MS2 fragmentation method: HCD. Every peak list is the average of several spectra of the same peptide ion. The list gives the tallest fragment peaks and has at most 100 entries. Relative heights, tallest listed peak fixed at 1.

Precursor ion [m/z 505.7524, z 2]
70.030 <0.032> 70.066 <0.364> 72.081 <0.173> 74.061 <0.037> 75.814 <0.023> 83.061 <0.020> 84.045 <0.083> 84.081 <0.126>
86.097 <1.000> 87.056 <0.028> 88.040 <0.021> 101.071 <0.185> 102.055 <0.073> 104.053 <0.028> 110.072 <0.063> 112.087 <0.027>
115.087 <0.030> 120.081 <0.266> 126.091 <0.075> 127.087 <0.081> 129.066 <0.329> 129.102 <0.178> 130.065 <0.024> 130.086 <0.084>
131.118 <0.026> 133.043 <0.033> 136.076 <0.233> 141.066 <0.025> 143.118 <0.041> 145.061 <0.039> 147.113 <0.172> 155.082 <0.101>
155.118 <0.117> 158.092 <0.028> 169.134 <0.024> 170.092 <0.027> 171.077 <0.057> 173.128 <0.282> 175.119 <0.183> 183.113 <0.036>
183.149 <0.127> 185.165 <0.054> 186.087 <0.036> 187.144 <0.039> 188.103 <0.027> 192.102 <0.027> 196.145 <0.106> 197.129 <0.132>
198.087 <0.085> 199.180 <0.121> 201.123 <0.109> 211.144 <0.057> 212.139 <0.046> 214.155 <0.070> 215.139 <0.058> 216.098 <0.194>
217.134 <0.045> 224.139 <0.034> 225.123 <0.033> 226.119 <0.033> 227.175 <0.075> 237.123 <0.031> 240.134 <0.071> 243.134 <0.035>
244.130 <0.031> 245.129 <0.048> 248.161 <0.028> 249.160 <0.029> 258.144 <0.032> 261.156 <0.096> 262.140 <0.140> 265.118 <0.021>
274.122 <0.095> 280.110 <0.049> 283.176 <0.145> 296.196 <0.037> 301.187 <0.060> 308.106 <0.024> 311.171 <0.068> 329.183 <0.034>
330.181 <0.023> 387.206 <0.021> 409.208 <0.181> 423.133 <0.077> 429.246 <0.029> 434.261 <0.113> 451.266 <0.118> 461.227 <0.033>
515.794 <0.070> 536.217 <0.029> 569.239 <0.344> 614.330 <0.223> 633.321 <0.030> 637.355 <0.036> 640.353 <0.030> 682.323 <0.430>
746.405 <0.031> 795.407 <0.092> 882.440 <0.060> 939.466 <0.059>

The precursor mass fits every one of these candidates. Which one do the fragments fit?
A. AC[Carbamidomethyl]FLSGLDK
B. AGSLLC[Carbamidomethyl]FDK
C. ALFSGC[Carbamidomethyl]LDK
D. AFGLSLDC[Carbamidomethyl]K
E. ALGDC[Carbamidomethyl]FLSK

AGSLLC[Carbamidomethyl]FDK, labeled B. How many b and y ions match? 3 for A, 11 for B, 3 for C, 2 for D and 2 for E.

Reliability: firm, 99%
Identified fragments: 86.097: L/I immonium, 682.323: y5, 569.239: y4, 129.066: b2, 173.128: int SL-CO, 120.081: F immonium, 216.098: b3, 101.071: a2, 409.208: y3, 129.102: y1-H2O, 147.113: y1, 262.140: y2, 84.081: K-NH3 immonium, 199.180: int LL-CO, 201.123: int SL, 274.122: int LC[Carbamidomethyl], 795.407: y6, 198.087: b3-H2O, 130.086: y1-NH3, 423.133: int C[Carbamidomethyl]FD, 227.175: int LL, 240.134: int GSL-H2O, 311.171: b4-H2O, 301.187: a4, 882.440: y7, 939.466: y8, 280.110: int C[Carbamidomethyl]F-CO, 145.061: int GS, 183.113: int SL-H2O, 329.183: b4, 461.227: y8-H2O 2+, 133.043: C(cam) immonium, 258.144: int GSL, 244.130: y2-H2O, 536.217: int LC[Carbamidomethyl]FD, 188.103: a3, 308.106: int C[Carbamidomethyl]F, 387.206: int LLC[Carbamidomethyl], 88.040: D immonium